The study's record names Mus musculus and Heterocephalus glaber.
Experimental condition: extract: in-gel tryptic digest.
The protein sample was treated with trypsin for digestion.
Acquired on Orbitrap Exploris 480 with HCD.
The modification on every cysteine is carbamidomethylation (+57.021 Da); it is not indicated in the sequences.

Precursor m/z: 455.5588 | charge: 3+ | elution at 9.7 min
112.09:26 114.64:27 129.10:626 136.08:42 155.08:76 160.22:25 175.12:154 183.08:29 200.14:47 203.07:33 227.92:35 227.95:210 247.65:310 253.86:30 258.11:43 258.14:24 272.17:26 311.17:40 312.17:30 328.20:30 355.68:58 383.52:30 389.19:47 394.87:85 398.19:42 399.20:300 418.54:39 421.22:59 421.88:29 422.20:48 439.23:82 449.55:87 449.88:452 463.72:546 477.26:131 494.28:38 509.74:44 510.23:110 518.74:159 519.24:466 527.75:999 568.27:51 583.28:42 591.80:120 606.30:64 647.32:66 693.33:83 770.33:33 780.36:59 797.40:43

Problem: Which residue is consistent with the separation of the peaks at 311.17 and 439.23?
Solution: The spacing of 128.06 matches glutamine (Q), whose residue mass is 128.06.

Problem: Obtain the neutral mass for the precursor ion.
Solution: 1363.655 Da, the result of (m/z minus 1.00728) times 3.

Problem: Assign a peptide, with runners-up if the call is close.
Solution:
1. [-17.0265]-QAKQESSEYRR [99%]

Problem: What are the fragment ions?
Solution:
mz,ion
112.09,imm. R-NH3
136.08,imm. Y
155.08,a2
175.12,y1
183.08,b2
200.14,int. AK
247.65,y3²⁺
258.11,int. QE
311.17,b3
312.17,y4²⁺
328.20,int. AKQ
355.68,y5²⁺
394.87,y9³⁺
399.20,y6²⁺
421.22,b4-H2O
422.20,b4-NH3
439.23,b4
449.55,precursor-H2O³⁺
449.88,precursor-NH3³⁺
463.72,y7²⁺
477.26,y3-NH3
494.28,y3
518.74,y8-H2O²⁺
519.24,y8-NH3²⁺
527.75,y8²⁺
568.27,b5
583.28,y9-NH3²⁺
591.80,y9²⁺
606.30,y4-NH3
693.33,y5-NH3
780.36,y6-NH3
797.40,y6